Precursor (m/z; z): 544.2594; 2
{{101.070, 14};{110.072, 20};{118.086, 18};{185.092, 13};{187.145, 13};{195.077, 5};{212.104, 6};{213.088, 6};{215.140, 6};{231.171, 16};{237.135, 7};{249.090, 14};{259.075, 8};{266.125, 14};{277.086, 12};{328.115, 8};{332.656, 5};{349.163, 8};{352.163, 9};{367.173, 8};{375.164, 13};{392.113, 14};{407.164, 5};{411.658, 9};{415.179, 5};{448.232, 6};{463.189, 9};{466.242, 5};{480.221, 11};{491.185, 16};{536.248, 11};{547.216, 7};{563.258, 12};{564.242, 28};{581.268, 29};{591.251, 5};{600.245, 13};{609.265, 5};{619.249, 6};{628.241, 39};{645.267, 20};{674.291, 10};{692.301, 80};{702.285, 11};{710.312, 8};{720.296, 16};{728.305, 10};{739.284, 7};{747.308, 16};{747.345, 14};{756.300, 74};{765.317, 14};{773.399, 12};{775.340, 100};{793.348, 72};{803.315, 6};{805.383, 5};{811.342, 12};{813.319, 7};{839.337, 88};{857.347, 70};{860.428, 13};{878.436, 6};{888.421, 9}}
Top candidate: M(+15.99)EDVHQTLV (99%)
Chemical formula: C45H74N12O17S; Monoisotopic mass: 1086.5016 Da; Intensity explained: 59%; Backbone bonds with an ion: 7 of 8; Protein match: Breast cancer anti-estrogen resistance protein 1 (BCAR1, P56945); Precursor neutral mass: 1086.504 Da
Fragment matches:
{{101.070, 14} (immonium Q);{110.072, 20} (immonium H);{118.086, 18} (y1+);{185.092, 13} (?);{187.145, 13} (?);{195.077, 5} (?);{212.104, 6} (?);{213.088, 6} (b2-CH4SO+);{215.140, 6} (?);{231.171, 16} (y2+);{237.135, 7} (?);{249.090, 14} (a2+);{259.075, 8} (b2-H2O+);{266.125, 14} (?);{277.086, 12} (b2+);{328.115, 8} (b3-CH4SO+);{332.656, 5} (?);{349.163, 8} (internal HQT-H2O);{352.163, 9} (internal DVH);{367.173, 8} (internal HQT);{375.164, 13} (?);{392.113, 14} (b3+);{407.164, 5} (?);{411.658, 9} (?);{415.179, 5} (?);{448.232, 6} (?);{463.189, 9} (a4+);{466.242, 5} (internal VHQT);{480.221, 11} (internal DVHQ);{491.185, 16} (b4+);{536.248, 11} (?);{547.216, 7} (?);{563.258, 12} (?);{564.242, 28} (b5-CH4SO+);{581.268, 29} (?);{591.251, 5} (?);{600.245, 13} (a5+);{609.265, 5} (?);{619.249, 6} (?);{628.241, 39} (b5+);{645.267, 20} (?);{674.291, 10} (?);{692.301, 80} (b6-CH4SO+);{702.285, 11} (?);{710.312, 8} (?);{720.296, 16} (?);{728.305, 10} (a6+);{739.284, 7} (?);{747.308, 16} (?);{747.345, 14} (?);{756.300, 74} (b6+);{765.317, 14} (?);{773.399, 12} (?);{775.340, 100} (?);{793.348, 72} (b7-CH4SO+);{803.315, 6} (?);{805.383, 5} (?);{811.342, 12} (?);{813.319, 7} (?);{839.337, 88} (b7-H2O+);{857.347, 70} (b7+);{860.428, 13} (?);{878.436, 6} (?);{888.421, 9} (?)}

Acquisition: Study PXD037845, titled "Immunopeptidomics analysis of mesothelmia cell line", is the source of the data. Species of origin: Homo sapiens. Protease treatment was omitted before the peptides were measured. The peptides were measured on Orbitrap Fusion.